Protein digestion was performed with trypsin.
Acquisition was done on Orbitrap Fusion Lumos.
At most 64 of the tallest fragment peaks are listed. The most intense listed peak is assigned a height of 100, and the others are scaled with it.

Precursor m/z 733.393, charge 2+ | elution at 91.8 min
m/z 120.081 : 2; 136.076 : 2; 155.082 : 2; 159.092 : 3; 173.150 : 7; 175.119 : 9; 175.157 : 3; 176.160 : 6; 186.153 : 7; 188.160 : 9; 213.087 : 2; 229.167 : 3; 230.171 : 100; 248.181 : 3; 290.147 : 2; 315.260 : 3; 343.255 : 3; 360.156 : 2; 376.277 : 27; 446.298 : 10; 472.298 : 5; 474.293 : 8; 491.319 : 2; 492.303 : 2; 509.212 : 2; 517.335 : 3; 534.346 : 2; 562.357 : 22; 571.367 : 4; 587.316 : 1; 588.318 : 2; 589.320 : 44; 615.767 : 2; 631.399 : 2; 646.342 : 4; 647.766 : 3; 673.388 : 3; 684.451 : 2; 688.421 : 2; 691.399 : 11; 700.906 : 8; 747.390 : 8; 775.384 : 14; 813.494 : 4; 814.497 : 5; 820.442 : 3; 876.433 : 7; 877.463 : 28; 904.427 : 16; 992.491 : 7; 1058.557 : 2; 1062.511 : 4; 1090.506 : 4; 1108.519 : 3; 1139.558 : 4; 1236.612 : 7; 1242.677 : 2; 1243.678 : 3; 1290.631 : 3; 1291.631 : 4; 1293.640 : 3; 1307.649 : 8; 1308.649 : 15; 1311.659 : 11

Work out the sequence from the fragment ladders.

With a charge of 2+, the precursor at m/z 733.393 amounts to 1464.771 Da as a neutral molecule.

The y series is read from the C-terminus and starts from water plus a proton (19.018):
y1 376.277: +357.259 = K(+229.16)
y2 562.357: +186.080 = W
y3 691.399: +129.042 = E
y4 820.442: +129.043 = E
y5 877.463: +57.021 = G
y6 992.491: +115.028 = D
y7 1139.558: +147.067 = F
Mass difference, last y ion to MH+: 326.22 = P with the terminal +229.16

With a proton (1.007) as the starting point, the b ladder from the N-terminus reads:
b2 474.293: +473.286 = maybe F + P, or L/I + M, after taking off the terminal +229.16; order not shown
b3 589.320: +115.027 = D
b4 646.342: +57.022 = G
b5 775.384: +129.042 = E
b6 904.427: +129.043 = E
b7 1090.506: +186.079 = W
What is left from the last b ion to MH+ less water: 357.26 = K(+229.16)

The peptide [TMT6plex]-PFDGEEWK[TMT6plex] is the match, with a theoretical mass of 1464.765 Da.

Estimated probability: 99%
Identified fragments:
| m/z | ion |
|---|---|
| 230.171 | intact tag |
| 589.320 | b3 |
| 877.463 | y5 |
| 376.277 | y1 |
| 562.357 | y2 |
| 904.427 | b6 |
| 775.384 | b5 |
| 691.399 | y3 |
| 446.298 | a2 |
| 474.293 | b2 |
| 747.390 | a5 |
| 876.433 | a6 |
| 992.491 | y6 |
| 646.342 | b4 |
| 1062.511 | a7 |
| 1090.506 | b7 |
| 1139.558 | y7 |
| 159.092 | immonium W |
| 673.388 | y3-H2O |
| 820.442 | y4 |
| 120.081 | immonium F |